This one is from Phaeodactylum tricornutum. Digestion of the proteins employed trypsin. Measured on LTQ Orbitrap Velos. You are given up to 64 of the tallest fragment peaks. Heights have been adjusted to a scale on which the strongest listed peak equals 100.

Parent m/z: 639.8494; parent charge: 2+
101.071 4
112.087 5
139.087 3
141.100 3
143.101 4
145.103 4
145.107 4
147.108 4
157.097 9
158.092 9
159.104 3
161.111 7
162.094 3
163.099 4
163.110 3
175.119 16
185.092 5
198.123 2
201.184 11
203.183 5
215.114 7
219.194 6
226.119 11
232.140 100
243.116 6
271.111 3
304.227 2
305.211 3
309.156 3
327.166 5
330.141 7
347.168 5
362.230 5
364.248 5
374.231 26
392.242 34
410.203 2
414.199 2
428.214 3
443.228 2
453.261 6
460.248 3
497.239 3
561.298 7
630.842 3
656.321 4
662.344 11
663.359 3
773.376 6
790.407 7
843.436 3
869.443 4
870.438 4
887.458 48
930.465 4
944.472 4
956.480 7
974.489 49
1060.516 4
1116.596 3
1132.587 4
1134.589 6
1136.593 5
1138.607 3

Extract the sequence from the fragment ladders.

The precursor is at m/z 639.8494, its charge is 2+, and its neutral mass is 1277.684 Da.

y series, read from the C-terminus, starting from water plus a proton (19.018):
y1 175.119: +156.101 = R
y2 232.140: +57.021 = G
y3 347.168: +115.028 = D
y4 460.248: +113.080 = L/I
y5 561.298: +101.050 = T
y6 662.344: +101.046 = T
y7 790.407: +128.063 = Q
y8 887.458: +97.051 = P
How far from the last y ion to MH+? 391.23 = S with the terminal +304.21

Record: peptide [+304.2054]-SPQTTLDGR, matched; mass 1277.688 Da, calculated. The masses do not tell L from I, so that choice is not read from the ladders.

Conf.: high
Explained peaks: 101.07 = immonium Q; 112.09 = immonium R-NH3; 158.09 = y1-NH3; 175.12 = y1; 198.12 = internal-PQ-CO; 215.11 = y2-NH3; 226.12 = internal-PQ; 232.14 = y2; 305.21 = tag ion; 309.16 = internal-PQT-H2O; 327.17 = internal-PQT; 330.14 = y3-NH3; 347.17 = y3; 364.25 = a1; 392.24 = b1; 428.21 = internal-PQTT; 443.23 = y4-NH3; 460.25 = y4; 561.30 = y5; 630.84 = precursor-H2O++; 656.32 = internal-PQTTLD; 662.34 = y6; 773.38 = y7-NH3; 790.41 = y7; 869.44 = y8-H2O; 870.44 = y8-NH3; 887.46 = y8